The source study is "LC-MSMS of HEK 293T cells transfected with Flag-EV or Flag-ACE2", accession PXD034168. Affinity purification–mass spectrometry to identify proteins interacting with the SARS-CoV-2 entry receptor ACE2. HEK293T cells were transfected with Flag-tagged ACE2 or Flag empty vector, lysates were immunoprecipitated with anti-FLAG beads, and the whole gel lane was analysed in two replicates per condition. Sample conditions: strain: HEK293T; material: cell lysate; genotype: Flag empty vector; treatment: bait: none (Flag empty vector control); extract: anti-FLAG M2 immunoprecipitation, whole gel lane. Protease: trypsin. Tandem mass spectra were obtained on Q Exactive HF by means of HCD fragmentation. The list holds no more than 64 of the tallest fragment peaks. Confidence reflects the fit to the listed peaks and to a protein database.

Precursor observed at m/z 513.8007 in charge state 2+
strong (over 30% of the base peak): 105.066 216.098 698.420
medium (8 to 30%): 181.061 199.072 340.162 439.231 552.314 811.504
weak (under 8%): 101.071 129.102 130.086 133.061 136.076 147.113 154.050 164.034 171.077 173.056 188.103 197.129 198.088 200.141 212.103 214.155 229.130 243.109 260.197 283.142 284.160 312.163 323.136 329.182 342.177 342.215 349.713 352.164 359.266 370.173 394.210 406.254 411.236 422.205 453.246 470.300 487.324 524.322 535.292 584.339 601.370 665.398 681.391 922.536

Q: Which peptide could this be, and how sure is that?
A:
1) NTLPLNGGLK (98%)

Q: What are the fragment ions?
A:
y1-H2O 129.102
y1-NH3 130.086
y1 147.113
a2 188.103
b2-H2O 198.088
b2-NH3 199.072
b2 216.098
y2 260.197
b3 329.182
int LNGG 342.177
y7²⁺ 349.713
y8²⁺ 406.254
int PLNGG 439.231
int PLNGGL 552.314
y6-NH3 584.339
y6 601.370
y7-NH3 681.391
y7 698.420
y8 811.504

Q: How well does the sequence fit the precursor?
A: Error -0.1 ppm vs. calculated m/z 513.8007.

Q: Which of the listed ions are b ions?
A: b2 and b3.

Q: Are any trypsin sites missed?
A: None were missed.